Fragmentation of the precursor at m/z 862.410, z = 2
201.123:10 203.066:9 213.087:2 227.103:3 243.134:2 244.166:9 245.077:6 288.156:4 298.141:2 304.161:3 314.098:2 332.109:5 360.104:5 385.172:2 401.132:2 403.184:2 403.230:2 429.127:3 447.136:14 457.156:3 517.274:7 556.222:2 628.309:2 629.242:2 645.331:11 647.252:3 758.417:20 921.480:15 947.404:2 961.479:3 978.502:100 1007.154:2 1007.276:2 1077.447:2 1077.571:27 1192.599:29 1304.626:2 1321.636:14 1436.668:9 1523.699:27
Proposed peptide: SISDEDVGYIQNVER (0.99)
Modified residues: none | Chemical formula: C72H114N20O29 | Backbone bonds with an ion: 12 of 14 | Taxon: Saccharomyces cerevisiae | Observed mass: 1722.805 Da
Assigned peaks: [(304.161, "y(2)"), (403.230, "y(3)"), (517.274, "y(4)"), (645.331, "y(5)"), (758.417, "y(6)"), (921.480, "y(7)"), (978.502, "y(8)"), (1077.571, "y(9)"), (1192.599, "y(10)"), (1321.636, "y(11)"), (1436.668, "y(12)"), (1523.699, "y(13)"), (201.123, "b(2)"), (288.156, "b(3)"), (403.184, "b(4)"), (647.252, "b(6)"), (628.309, "y(5)-NH3"), (961.479, "y(8)-NH3"), (385.172, "b(4)-H2O"), (629.242, "b(6)-H2O"), (203.066, "SD internal"), (245.077, "DE internal"), (314.098, "SDE-H2O internal"), (332.109, "SDE internal"), (360.104, "DED internal"), (447.136, "SDED internal")]

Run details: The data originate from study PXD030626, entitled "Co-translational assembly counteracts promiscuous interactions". The sample derives from Saccharomyces cerevisiae. Sample conditions: material: affinity pull-down eluate. The proteins underwent trypsin digestion. The instrument was Orbitrap Fusion Lumos. The software merged each recognised isotope cluster into one peak at charge 1.